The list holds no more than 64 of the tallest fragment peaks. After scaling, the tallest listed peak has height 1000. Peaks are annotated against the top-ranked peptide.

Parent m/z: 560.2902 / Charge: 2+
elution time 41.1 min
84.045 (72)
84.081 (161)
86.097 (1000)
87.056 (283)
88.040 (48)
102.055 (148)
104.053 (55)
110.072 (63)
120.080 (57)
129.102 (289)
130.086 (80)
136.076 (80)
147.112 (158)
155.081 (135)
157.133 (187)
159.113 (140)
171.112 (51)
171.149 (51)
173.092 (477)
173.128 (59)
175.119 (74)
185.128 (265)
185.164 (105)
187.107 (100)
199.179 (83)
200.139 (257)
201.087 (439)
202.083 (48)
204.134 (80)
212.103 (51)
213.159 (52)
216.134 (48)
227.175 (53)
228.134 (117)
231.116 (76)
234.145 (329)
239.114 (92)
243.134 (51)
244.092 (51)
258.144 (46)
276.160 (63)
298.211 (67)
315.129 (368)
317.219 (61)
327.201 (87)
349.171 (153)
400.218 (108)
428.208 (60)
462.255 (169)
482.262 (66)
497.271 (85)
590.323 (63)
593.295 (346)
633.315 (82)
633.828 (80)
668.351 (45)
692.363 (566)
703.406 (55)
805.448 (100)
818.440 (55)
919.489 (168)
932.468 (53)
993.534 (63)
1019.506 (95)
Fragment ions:
- y1, 147.112
- y2, 234.145
- y3, 349.171
- y4, 462.255
- y5, 593.295
- y6, 692.363
- y7, 805.448
- y8, 919.489
- b2, 201.087
- b3, 315.129
- y1-H2O, 129.102
- y1-NH3, 130.086
- y2-H2O, 216.134
- a2, 173.092
- int IV-CO, 185.164
- int NI-CO, 200.139
- int IV, 213.159
- int NI, 228.134
- int VM, 231.116
- int EN, 244.092
- int NIV, 327.201
- immonium E-H2O, 84.045
- immonium K-NH3, 84.081
- immonium L/I, 86.097
- immonium N, 87.056
- immonium D, 88.040
- immonium E, 102.055
- immonium M, 104.053
Candidate sequences:
#1 AENIVMLDSK (confidence 99%)
Mods: none
Formula: C47H82N12O17S
Theoretical neutral mass: 1118.5642 Da
Mass error: +1.5 ppm
Matched intensity: 68%
Bonds covered: 8 of 9
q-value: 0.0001
Precursor neutral mass: 1118.566 Da
Order not shown by the fragments: A1-E2

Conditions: Organism: Maribacter sp. MAR_2009_72. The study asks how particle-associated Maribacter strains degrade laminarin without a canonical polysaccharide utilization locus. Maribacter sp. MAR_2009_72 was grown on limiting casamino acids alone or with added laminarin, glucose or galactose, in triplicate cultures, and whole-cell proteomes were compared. Digestion enzyme: trypsin. Setup: Q Exactive HF, HCD.